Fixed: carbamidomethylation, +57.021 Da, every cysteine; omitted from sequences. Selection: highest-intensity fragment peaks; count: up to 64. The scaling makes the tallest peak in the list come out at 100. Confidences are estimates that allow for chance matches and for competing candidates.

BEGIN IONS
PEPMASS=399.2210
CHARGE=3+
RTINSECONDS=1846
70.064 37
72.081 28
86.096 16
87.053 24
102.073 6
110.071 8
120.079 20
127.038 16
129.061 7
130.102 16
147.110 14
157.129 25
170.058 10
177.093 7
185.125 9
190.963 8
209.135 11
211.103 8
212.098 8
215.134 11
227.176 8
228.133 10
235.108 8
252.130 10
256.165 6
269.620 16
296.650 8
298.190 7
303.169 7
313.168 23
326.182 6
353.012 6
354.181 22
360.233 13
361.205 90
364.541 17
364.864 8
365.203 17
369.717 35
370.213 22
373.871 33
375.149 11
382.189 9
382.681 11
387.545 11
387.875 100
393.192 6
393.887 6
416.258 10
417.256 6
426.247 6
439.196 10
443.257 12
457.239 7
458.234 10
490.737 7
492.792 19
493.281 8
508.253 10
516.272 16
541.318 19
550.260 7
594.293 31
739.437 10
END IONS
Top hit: NPVFINQHVK [0.75]
Ion assignments: y1 = 147.110; y6++ = 369.717; y7++ = 443.257; y8++ = 492.792; y9++ = 541.318; b4 = 458.234; y6-NH3++ = 361.205; b9-H2O++ = 516.272; internal-VFI = 360.233; imm P = 70.064; imm V = 72.081; imm L/I = 86.096; imm H = 110.071; imm F = 120.079

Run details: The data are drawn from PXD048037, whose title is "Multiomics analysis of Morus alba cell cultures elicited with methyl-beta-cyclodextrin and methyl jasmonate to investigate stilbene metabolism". The sample derives from Morus alba. The sample: material: suspension culture cells; extract: total protein, phenol extraction, tryptic digest. Digestion: trypsin. The fragmentation method was CID, and the measurements were made on 6550 iFunnel Q-TOF LC/MS.